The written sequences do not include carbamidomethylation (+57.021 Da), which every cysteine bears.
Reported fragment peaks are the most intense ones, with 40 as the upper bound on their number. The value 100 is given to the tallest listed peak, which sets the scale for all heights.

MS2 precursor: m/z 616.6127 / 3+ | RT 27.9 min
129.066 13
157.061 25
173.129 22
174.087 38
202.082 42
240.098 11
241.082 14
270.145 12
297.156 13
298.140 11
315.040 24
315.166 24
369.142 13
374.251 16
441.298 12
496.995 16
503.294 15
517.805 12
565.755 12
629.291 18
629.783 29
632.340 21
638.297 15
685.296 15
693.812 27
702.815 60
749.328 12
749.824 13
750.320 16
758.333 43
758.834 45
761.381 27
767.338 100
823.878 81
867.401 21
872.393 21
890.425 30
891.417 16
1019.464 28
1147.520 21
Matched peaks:
174.087 a(2)
202.082 b(2)
297.156 b(3)-H2O
298.140 b(3)-NH3
315.166 b(3)
374.251 y(3)
503.294 y(4)
565.755 y(9)-NH3++
629.291 y(10)-H2O++
629.783 y(10)-NH3++
632.340 y(5)
638.297 y(10)++
693.812 y(11)-H2O++
702.815 y(11)++
758.333 y(12)-H2O++
758.834 y(12)-NH3++
761.381 y(6)
767.338 y(12)++
823.878 y(13)++
867.401 y(14)++
890.425 y(7)
1019.464 y(8)
1147.520 y(9)
Peptide call: NSLQ[Deamidated]EQQEEEEEARK (confidence 99%)
Theoretical neutral mass: 1846.8181 Da; Matched intensity: 73%; From protein: Myosin-10 (MYH10, P35580); Location: 1346-1360; Observed mass: 1846.816 Da

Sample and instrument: This sample is of Homo sapiens origin. Enzymatic digestion was performed using trypsin. Fragmentation method: HCD.